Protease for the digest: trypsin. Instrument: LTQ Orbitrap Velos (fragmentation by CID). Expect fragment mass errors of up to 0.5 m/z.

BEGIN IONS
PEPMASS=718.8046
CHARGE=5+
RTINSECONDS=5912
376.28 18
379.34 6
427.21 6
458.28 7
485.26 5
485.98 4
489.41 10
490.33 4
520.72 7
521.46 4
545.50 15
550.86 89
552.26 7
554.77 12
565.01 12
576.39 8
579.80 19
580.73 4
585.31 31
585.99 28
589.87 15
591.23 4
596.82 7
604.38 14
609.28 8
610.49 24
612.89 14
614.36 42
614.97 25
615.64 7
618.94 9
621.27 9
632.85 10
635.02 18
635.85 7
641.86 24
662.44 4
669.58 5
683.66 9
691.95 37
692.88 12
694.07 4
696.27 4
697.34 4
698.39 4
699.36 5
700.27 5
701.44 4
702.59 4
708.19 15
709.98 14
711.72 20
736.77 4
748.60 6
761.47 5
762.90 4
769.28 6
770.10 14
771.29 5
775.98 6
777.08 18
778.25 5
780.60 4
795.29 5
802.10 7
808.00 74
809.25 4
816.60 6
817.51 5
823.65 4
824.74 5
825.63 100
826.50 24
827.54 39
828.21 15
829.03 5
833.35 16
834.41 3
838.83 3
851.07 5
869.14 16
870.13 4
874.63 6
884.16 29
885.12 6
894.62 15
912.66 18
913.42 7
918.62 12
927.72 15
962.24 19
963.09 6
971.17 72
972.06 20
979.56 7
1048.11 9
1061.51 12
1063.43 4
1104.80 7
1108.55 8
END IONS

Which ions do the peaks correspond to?
376.28 y1 +K(+229.16), 585.31 y8^2+, 635.02 y9^2+ +V, 691.95 y10^2+ +N, 777.08 y12^2+ +GI, 825.63 y13^2+ +P, 550.86 y13^3+, 869.14 y14^2+ +S, 579.80 y14^3+, 912.66 y15^2+ +S, 565.01 b6^2+, 614.36 b7^2+ +V, 770.10 b10^2+ +PDV, 827.54 b11^2+ +D, 884.16 b12^2+ +I, 927.72 b13^2+ +S, 971.17 b14^2+ +S, 1048.11 b16^2+ +PG, 918.62 b13-H2O^2+, 962.24 b14-H2O^2+

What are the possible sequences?
(+229.16)-LEGEIK(+229.16)VPDVDISSPGINVEAPDIHMK(+229.16)
Assignment confidence: 0.99

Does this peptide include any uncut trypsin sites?
1, on the C-terminal side of K6.